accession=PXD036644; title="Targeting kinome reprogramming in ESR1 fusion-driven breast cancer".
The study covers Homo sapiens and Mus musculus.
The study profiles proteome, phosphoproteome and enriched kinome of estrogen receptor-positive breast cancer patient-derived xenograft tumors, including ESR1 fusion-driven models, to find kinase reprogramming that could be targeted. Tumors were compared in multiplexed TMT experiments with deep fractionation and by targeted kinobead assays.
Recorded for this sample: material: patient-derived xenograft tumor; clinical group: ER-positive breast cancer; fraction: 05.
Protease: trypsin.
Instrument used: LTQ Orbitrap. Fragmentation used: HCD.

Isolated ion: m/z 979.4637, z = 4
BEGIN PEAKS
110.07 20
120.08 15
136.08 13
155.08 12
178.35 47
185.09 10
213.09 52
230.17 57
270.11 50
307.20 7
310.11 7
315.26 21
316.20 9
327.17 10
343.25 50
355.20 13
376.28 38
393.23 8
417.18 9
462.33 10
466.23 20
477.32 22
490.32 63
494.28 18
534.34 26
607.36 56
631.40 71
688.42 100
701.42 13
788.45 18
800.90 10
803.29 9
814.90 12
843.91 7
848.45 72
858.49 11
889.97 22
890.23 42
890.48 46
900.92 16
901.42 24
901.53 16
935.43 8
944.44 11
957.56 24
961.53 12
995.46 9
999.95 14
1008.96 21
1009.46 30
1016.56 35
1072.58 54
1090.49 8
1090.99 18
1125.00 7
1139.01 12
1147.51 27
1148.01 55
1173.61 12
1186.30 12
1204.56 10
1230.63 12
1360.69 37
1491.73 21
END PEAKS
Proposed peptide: (tmt)-LFPNSLDQTDMHGDSEYNIMFGPDIC(cam)GPGTK(tmt) [almost certain, 99%]
Chemical formula: C165[13C]8H262N40[15N]2O55S3
Monoisotopic mass: 3913.8367 Da
Matched intensity: 73%
Bond coverage: 23 of 30
Observed mass: 3913.826 Da
Annotated peaks: y5 at 688.42 | y6 at 848.45 | y4 at 631.40 | b2 at 490.32 | tag ion at 230.17 | b18++ 13C at 1148.01 | PD internal at 213.09 | b1 at 343.25 | GPD internal at 270.11 | y1 at 376.28 | b10 at 1360.69 | b7 at 1016.56 | b16++ 13C at 1009.46 | b18++ at 1147.51 | y3 at 534.34 | b14++ 13C at 901.42 | y2 at 477.32 | b11 at 1491.73 | b16++ at 1008.96 | a1 at 315.26 | imm(H) at 110.07 | b17++ 13C at 1090.99 | b5 at 788.45 | b14++ at 900.92 | b6 at 901.53 | imm(F) at 120.08 | b16-H2O++ at 999.95 | b4 at 701.42 | imm(Y) at 136.08 | y9 at 1173.61 | b18-NH3++ at 1139.01 | y10 at 1230.63 | GP internal at 155.08 | y7 at 961.53 | b12++ at 814.90 | b15++ at 944.44 | a2 at 462.33 | PD-CO internal at 185.09 | FGPD internal at 417.18 | y4++ at 316.20 | b17++ at 1090.49 | b15-H2O++ at 935.43 | y4-H2O++ at 307.20 | HGD internal at 310.11